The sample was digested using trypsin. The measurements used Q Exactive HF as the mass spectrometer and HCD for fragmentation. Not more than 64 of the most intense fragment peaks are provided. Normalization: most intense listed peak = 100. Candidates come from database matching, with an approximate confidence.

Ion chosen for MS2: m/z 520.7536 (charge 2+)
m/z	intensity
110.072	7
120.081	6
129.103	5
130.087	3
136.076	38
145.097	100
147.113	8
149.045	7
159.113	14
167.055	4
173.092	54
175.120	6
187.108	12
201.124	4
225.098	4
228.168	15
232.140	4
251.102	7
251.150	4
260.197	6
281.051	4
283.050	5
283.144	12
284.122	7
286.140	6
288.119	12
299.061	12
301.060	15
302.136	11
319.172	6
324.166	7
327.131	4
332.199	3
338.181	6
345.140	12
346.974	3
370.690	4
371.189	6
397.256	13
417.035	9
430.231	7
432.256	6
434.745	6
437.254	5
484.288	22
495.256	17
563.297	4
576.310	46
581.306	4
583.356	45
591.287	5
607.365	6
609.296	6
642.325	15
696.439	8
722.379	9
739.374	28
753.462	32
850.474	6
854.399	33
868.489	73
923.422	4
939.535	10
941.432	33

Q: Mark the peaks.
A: 175.120 = y1 +R, 232.140 = y2 +G, 319.172 = y3 +S, 432.256 = y4 +L, 576.310 = y6 +GS, 739.374 = y7 +Y, 854.399 = y8 +D, 941.432 = y9 +S, 187.108 = b2 +VS, 302.136 = b3 +D, 923.422 = y9-H2O, 284.122 = b3-H2O, 159.113 = a2, 136.076 = Y immonium

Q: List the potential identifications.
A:
- VSDYGSLSGR [0.99]
Looks chimeric with: TADGIVSHLK, charge 2, m/z 520.79; its peaks: 147.113 = y1, 173.092 = b2, 260.197 = y2, 288.119 = b3, 345.140 = b4, 397.256 = y3, 484.288 = y4, 583.356 = y5, 696.439 = y6, 753.462 = y7, 868.489 = y8